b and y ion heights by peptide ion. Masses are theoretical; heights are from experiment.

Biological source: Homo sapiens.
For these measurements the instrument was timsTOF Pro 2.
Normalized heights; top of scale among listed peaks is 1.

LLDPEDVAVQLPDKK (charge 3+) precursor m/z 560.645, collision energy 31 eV
(275.208 0.137) (y2)
(487.287 0.397) (y4)
(600.372 1.000) (y5)
(669.867 0.425) (y12^2)
(683.325 0.151) (b6)
(727.380 1.000) (y13^2)
(728.430 0.849) (y6)
(782.393 0.562) (b7)
(783.922 0.151) (y14^2)
(827.499 0.315) (y7)
(853.430 0.288) (b8)
(898.536 0.534) (y8)
(997.604 0.644) (y9)
(1112.631 0.329) (y10)
(1241.674 0.315) (y11)

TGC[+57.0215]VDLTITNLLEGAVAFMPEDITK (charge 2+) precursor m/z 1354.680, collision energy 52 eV
(248.160 1.000) (y2)
(476.271 0.918) (y4)
(833.407 0.372) (y7)
(1051.513 0.802) (y9)
(1150.581 0.140) (y10)
(1407.682 0.768) (y13)

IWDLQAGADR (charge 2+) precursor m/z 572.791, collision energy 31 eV
(300.171 0.310) (b2)
(361.183 0.194) (y3)
(415.198 0.519) (b3)
(418.204 0.449) (y4)
(489.242 0.292) (y5)
(528.282 0.097) (b4)
(617.300 0.653) (y6)
(727.377 0.287) (b6)
(730.384 1.000) (y7)
(784.399 0.060) (b7)
(845.411 0.523) (y8)
(1031.490 0.389) (y9)

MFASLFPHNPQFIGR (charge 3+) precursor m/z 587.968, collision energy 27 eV
(279.116 0.351) (b2)
(350.153 0.270) (b3)
(484.757 1.000) (y8^2)
(492.293 0.270) (y4)
(533.283 0.991) (y9^2)
(606.817 0.207) (y10^2)
(620.352 0.099) (y5)
(663.359 0.099) (y11^2)
(706.875 0.883) (y12^2)
(717.404 0.532) (y6)
(742.394 0.631) (y13^2)
(815.928 0.441) (y14^2)
(831.447 0.414) (y7)
(968.506 0.406) (y8)
(1065.559 0.504) (y9)
(1212.627 0.090) (y10)

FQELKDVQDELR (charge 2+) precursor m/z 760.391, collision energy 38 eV
(276.134 0.344) (b2)
(288.203 0.168) (y2)
(405.177 0.256) (b3)
(417.246 0.184) (y3)
(518.261 1.000) (b4)
(660.331 0.504) (y5)
(759.400 0.080) (y6)
(761.383 0.248) (b6)
(874.427 0.384) (y7)
(988.510 0.328) (b8)
(1002.521 0.424) (y8)
(1115.605 0.264) (y9)
(1244.648 0.080) (y10)

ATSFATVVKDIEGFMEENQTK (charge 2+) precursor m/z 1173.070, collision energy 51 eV
(376.219 0.759) (y3)
(619.305 0.907) (y5)
(777.414 1.000) (b8)
(879.388 0.185) (y7)
(905.509 0.407) (b9)
(1020.536 0.185) (b10)
(1026.456 0.222) (y8)
(1212.520 0.278) (y10)
(1325.604 0.389) (y11)
(1440.631 0.185) (y12)

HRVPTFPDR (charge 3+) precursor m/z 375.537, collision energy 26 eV
(290.146 0.287) (y2)
(294.167 1.000) (b2)
(387.199 0.468) (y3)
(393.236 0.724) (b3)
(494.272 0.255) (y8^2)
(534.267 0.117) (y4)
(591.336 0.298) (b5)
(635.315 0.128) (y5)
(732.367 0.149) (y6)

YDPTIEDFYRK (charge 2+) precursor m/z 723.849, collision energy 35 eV
(279.098 0.351) (b2)
(303.214 0.124) (y2)
(376.150 0.619) (b3)
(466.277 0.227) (y3)
(477.198 0.103) (b4)
(590.282 0.454) (b5)
(613.346 0.660) (y4)
(728.373 0.268) (y5)
(857.415 0.866) (y6)
(970.499 1.000) (y7)
(1071.547 0.155) (y8)
(1168.600 0.567) (y9)
(1283.627 0.258) (y10)

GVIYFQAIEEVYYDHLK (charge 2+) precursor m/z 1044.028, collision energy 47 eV
(270.181 1.000) (b3)
(397.256 0.597) (y3)
(433.245 0.625) (b4)
(512.283 0.542) (y4)
(580.313 0.139) (b5)
(675.346 0.333) (y5)
(708.372 0.639) (b6)
(779.409 0.139) (b7)
(838.409 0.153) (y6)
(1066.520 0.597) (y8)
(1195.563 0.611) (y9)
(1308.647 0.139) (y10)
(1379.684 0.181) (y11)
(1507.743 0.847) (y12)

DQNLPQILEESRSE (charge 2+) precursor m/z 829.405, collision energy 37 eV
(244.093 0.227) (b2)
(358.136 0.464) (b3)
(391.194 0.100) (y3)
(471.220 1.000) (b4)
(478.226 0.536) (y4)
(607.268 0.364) (y5)
(696.331 0.245) (b6)
(736.311 0.364) (y6)
(809.415 0.100) (b7)
(849.395 0.727) (y7)
(922.499 0.182) (b8)
(962.479 0.273) (y8)
(1051.542 0.245) (b9)
(1187.590 0.955) (y10)
(1300.674 0.309) (y11)
(1414.717 0.127) (y12)
(1510.750 0.118) (b13)

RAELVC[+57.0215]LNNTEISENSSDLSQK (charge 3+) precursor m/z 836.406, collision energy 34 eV
(357.188 0.416) (b3)
(362.203 0.929) (y3)
(421.731 0.540) (b7^2)
(470.272 0.664) (b4)
(475.287 0.389) (y4)
(478.753 0.434) (b8^2)
(504.236 0.203) (y9^2)
(535.774 0.248) (b9^2)
(547.752 0.982) (y10^2)
(569.341 0.832) (b5)
(586.298 1.000) (b10^2)
(590.314 0.734) (y5)
(604.294 0.416) (y11^2)
(650.819 0.761) (b11^2)
(668.815 0.248) (y12^2)
(677.346 0.381) (y6)
(707.361 0.416) (b12^2)
(729.371 0.089) (b6)
(750.877 0.097) (b13^2)
(764.378 0.442) (y7)
(833.382 0.089) (y15^2)
(842.455 0.221) (b7)
(872.420 0.478) (b15^2)
(878.421 0.593) (y8)
(915.936 0.487) (b16^2)
(956.498 0.212) (b8)
(1007.464 0.203) (y9)
(1016.966 0.097) (b18^2)
(1070.541 0.487) (b9)
(1073.508 0.558) (b19^2)
(1076.015 0.301) (y19^2)
(1094.496 0.912) (y10)
(1171.589 0.257) (b10)
(1207.580 0.425) (y11)
(1300.631 0.496) (b11)
(1336.623 0.089) (y12)
(1413.715 0.203) (b12)
(1437.670 0.203) (y13)
(1629.790 0.212) (b14)